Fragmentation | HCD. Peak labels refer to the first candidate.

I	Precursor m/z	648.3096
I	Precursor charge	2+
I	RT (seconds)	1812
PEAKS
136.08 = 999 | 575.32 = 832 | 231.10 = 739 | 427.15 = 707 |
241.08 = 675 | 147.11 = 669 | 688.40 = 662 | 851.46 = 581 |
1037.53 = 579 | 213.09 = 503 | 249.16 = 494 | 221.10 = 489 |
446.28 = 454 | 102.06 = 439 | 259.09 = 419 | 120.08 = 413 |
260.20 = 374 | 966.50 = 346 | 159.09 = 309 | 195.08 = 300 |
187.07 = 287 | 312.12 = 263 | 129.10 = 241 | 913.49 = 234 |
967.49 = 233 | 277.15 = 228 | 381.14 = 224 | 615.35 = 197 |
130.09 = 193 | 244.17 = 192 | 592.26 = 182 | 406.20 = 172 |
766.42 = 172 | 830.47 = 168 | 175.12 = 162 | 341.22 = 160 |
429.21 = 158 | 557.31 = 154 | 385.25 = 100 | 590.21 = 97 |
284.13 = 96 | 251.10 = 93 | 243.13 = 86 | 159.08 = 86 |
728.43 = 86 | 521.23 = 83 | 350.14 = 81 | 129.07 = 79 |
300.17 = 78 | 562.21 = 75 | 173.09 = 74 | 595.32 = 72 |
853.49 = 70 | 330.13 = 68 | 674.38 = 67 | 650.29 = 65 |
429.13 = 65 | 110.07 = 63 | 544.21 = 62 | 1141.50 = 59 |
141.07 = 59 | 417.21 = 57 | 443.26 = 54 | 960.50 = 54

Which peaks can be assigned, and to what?
147.11: y1 +K, 260.20: y2 +L, 446.28: y3 +W, 575.32: y4 +E, 688.40: y5 +I, 851.46: y6 +Y, 966.50: y7 +D, 1037.53: y8 +A, 259.09: b2 +EE, 330.13: b3 +A, 129.10: y1-H2O, 130.09: y1-NH3, 557.31: y4-H2O, 241.08: b2-H2O, 312.12: b3-H2O, 427.15: b4-H2O, 590.21: b5-H2O, 102.06: a1, 231.10: a2, 159.08: int AD-CO, 187.07: int AD, 243.13: int IE, 249.16: int YI-CO, 277.15: int YI, 300.17: int WL, 350.14: int ADY, 406.20: int YIE, 429.21: int IEW, 521.23: int DYIE, 136.08: immonium Y, 159.09: immonium W

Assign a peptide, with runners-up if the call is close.
EEADYIEWLK (near certain)